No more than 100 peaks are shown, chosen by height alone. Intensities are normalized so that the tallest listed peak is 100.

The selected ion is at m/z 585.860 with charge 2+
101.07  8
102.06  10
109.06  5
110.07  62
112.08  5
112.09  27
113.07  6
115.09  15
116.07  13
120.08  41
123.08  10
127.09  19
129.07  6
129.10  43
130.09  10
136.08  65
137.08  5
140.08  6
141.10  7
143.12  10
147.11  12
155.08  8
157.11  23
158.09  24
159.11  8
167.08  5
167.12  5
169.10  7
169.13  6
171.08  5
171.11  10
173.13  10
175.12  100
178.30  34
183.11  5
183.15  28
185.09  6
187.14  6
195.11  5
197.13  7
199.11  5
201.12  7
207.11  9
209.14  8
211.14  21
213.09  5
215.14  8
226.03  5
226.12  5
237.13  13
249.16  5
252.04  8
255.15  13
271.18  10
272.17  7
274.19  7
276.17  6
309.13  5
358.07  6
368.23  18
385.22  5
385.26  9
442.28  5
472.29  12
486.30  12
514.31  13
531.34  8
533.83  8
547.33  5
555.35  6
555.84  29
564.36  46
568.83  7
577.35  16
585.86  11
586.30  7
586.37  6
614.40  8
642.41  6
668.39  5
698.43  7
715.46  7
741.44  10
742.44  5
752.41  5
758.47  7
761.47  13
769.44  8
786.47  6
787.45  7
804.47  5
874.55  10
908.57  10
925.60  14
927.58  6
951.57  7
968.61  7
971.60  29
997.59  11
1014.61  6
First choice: RPLFK(carb)TPLR (85%)
Modified residues: carbamylation on K5
Elemental formula: C54H91N17O12
Monoisotopic mass: 1169.7033 Da
Intensity explained: 30%
Cleavages seen: 6 of 8
Source protein: Calponin-homology (CH) domain-containing protein (O3P69_019218, A0AAW0SWZ8)
Position in protein: 2037-2045
Measured neutral mass: 1169.705 Da
Marked peaks:
- y1+, 175.12
- Imm-F, 120.08
- Imm-R-NH3, 112.09
- y1-NH3+, 158.09
- y1-H2O+, 157.11
- y3-NH3+, 368.23
- p-NH3++, 577.35
- b4+, 514.31
- b2-NH3+, 237.13
- y4+, 486.30
- y8-NH3+, 997.59
- p++, 585.86
- y2-NH3+, 271.18
- y3+, 385.26
- b6-NH3+, 769.44
- y6-NH3+, 787.45
- a6+, 758.47
- p++ 13C, 586.37
- b6+, 786.47
- y8+, 1014.61
- b5-NH3+, 668.39
- y6+, 804.47
- b6-NH3++, 385.22

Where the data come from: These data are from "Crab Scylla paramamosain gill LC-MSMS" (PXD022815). The biological source of the sample is Scylla paramamosain. Proteolysis was carried out with trypsin. The spectra come from Orbitrap Fusion Lumos, and fragmentation was by HCD.